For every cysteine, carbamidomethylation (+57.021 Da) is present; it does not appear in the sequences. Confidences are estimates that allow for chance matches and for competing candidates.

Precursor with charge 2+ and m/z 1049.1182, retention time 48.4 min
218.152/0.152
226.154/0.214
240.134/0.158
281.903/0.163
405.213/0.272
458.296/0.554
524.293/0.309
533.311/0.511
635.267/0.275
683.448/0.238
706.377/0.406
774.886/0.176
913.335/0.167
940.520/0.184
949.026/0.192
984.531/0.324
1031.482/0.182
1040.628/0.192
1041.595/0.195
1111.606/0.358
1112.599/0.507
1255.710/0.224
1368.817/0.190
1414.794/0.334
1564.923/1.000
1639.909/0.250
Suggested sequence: KFEKPVLTLTEQPKPLTK
Conf.: fairly confident, 90%
Mods: none; Molecular formula: C98H165N23O27; Calculated monoisotopic mass: 2096.2245 Da; Bond coverage: 7 of 17; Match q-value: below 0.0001; Protein: GATOR2 complex protein MIOS (MIOS, Q9NXC5); Position in protein: 255-272; Organism: Homo sapiens; Observed mass: 2096.222 Da; Order not shown by the fragments: K1-E3, P5-V6, T8-L9, T10-Q12, P13-K14, P15-K18
Fragment ions:
218.152/0.152 [unassigned]
226.154/0.214 [internal-KP]
240.134/0.158 [unassigned]
281.903/0.163 [unassigned]
405.213/0.272 [b3]
458.296/0.554 [y4]
524.293/0.309 [unassigned]
533.311/0.511 [b4]
635.267/0.275 [unassigned]
683.448/0.238 [y6]
706.377/0.406 [unassigned]
774.886/0.176 [unassigned]
913.335/0.167 [unassigned]
940.520/0.184 [unassigned]
949.026/0.192 [unassigned]
984.531/0.324 [unassigned]
1031.482/0.182 [unassigned]
1040.628/0.192 [unassigned]
1041.595/0.195 [y9]
1111.606/0.358 [unassigned]
1112.599/0.507 [unassigned]
1255.710/0.224 [y11]
1368.817/0.190 [y12]
1414.794/0.334 [b12]
1564.923/1.000 [y14]
1639.909/0.250 [b14]

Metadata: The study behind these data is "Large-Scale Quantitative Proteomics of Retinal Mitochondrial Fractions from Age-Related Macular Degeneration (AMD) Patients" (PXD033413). Organism(s): Homo sapiens. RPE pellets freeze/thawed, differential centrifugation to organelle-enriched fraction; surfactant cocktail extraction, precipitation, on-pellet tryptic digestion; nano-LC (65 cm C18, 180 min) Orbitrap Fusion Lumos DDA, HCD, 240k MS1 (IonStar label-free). Conditions of this sample: material: retinal pigment epithelium, organelle-enriched fraction; clinical group: early AMD (Minnesota Grading System stage 2). Protease used: trypsin. Run on Orbitrap Fusion Lumos.